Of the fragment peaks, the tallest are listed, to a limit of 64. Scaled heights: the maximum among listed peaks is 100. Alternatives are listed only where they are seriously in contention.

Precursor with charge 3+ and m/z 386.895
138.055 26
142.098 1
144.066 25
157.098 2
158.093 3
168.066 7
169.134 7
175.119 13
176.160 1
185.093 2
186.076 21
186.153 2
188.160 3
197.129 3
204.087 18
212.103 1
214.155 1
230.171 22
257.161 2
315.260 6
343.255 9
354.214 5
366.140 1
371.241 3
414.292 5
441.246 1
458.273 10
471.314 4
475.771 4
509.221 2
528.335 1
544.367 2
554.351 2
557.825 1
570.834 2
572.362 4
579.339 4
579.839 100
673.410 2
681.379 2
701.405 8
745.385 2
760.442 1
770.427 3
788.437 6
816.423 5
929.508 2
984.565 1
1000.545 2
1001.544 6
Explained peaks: {"y1-NH3": 158.093, "y1": 175.119, "cleaved tag": 230.171, "y2-NH3": 257.161, "a1": 315.260, "b1": 343.255, "y3-NH3": 354.214, "y3": 371.241, "b2": 414.292, "y4-NH3": 441.246, "y4": 458.273, "b3": 471.314, "a4": 544.367, "b4-H2O": 554.351, "b4": 572.362, "precursor(2+)": 579.839, "a5": 673.410, "b5": 701.405, "y7": 745.385, "a6": 760.442, "b6-H2O": 770.427, "b6": 788.437, "y8": 816.423, "b8": 984.565}
Candidates, best first:
#1 [TMT6plex]-LAGTESPVR, 99%
Calculated monoisotopic mass: 1157.6607 Da
Explained intensity: 60%
Cleavages seen: 7 of 8
From protein: Transferrin receptor protein 1 (TFRC, P02786)
Residues: 101-109
Taxon: Homo sapiens

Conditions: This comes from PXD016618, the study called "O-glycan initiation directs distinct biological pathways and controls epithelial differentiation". Source species: Homo sapiens. Conditions of this sample: run type: fraction series; strain: HaCaT; material: keratinocyte cell line; extract: Jacalin lectin enriched desialylated O-glycopeptides; method: TMT10plex, Orbitrap Fusion, HCD/ETD; mixed conditions: wild type, GALNT1 knockout, GALNT2 knockout, GALNT3 knockout (three clones each); fraction: high pH fraction 3. Cleaved with trypsin.